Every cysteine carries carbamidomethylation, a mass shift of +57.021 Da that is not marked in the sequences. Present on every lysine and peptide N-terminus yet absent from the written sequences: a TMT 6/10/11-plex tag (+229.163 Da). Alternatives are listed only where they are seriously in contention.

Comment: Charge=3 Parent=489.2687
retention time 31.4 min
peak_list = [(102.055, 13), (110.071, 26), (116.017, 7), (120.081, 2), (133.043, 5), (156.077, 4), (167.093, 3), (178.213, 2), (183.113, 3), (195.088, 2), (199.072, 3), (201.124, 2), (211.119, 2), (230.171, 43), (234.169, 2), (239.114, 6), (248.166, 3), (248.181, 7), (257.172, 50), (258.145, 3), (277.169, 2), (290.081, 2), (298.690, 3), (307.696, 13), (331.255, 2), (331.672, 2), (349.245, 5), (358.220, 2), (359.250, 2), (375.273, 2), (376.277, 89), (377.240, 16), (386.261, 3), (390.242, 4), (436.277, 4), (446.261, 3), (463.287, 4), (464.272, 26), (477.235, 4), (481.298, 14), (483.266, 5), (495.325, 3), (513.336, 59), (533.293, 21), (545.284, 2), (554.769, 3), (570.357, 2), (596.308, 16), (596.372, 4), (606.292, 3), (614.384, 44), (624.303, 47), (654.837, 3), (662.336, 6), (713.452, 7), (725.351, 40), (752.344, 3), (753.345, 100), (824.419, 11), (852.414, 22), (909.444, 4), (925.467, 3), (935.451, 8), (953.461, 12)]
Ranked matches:
- FSCEVTHK (99%)
Mods: only the fixed ones
Molecular formula: C59[13C]8H106N14[15N]2O18S
Calculated monoisotopic mass: 1464.7801 Da
Cleavages seen: 7 of 7
Neutral mass: 1464.784 Da
Residues whose order the peaks leave open: none
Marked peaks: 102.055 imm(E), 110.071 imm(H), 120.081 imm(F), 133.043 imm(C(cam)), 183.113 int. VT-H2O, 201.124 int. VT, 211.119 int. TH-CO, 230.171 whole tag, 239.114 int. TH, 257.172 y2++, 290.081 int. CE, 298.690 y3-H2O++, 307.696 y3++, 349.245 a1+, 359.250 y1-NH3+, 376.277 y1+, 377.240 b1+, 436.277 a2+, 446.261 b2-H2O+, 464.272 b2+, 483.266 precursor-H2O+++, 495.325 y2-H2O+, 513.336 y2+, 545.284 y7++, 596.308 a3+, 596.372 y3-H2O+, 606.292 b3-H2O+, 614.384 y3+, 624.303 b3+, 713.452 y4+, 725.351 a4+, 753.345 b4+, 824.419 a5+, 852.414 b5+, 925.467 a6+, 935.451 b6-H2O+, 953.461 b6+

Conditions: The biological source of the sample is Felis catus. Proteins were subjected to digestion with trypsin. The peptides were measured on Orbitrap Fusion Lumos.